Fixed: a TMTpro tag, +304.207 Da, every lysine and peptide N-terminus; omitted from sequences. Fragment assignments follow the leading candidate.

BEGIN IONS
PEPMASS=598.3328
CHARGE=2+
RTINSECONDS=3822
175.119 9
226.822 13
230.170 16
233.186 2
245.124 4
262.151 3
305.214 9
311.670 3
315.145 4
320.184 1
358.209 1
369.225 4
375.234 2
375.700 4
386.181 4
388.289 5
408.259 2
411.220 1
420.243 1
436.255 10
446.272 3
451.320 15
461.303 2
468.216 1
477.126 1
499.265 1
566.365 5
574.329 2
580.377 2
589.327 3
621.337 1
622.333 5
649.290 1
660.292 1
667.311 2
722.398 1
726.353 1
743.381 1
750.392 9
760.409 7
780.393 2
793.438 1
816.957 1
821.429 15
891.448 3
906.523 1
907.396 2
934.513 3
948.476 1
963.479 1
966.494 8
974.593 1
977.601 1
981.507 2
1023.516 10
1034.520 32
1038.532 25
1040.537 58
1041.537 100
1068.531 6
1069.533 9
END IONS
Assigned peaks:
175.119	y1
245.124	y2-NH3
262.151	y2
305.214	cleaved tag
358.209	y3-NH3
375.234	y3
408.259	a1
436.255	b1
446.272	y4
574.329	y5
589.327	precursor-H2O 2+
622.333	b2
722.398	a3
743.381	y6-NH3
750.392	b3
760.409	y6
793.438	a4
821.429	b4
906.523	a5
934.513	b5
Call: MWQAISR (confidence 0.99)
Mass error: +0.5 ppm
Cleavages seen: 6 of 6
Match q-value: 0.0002
Order not shown by the fragments: none

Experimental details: Protein cleavage by trypsin. Mass spectrometer: Orbitrap Fusion Lumos.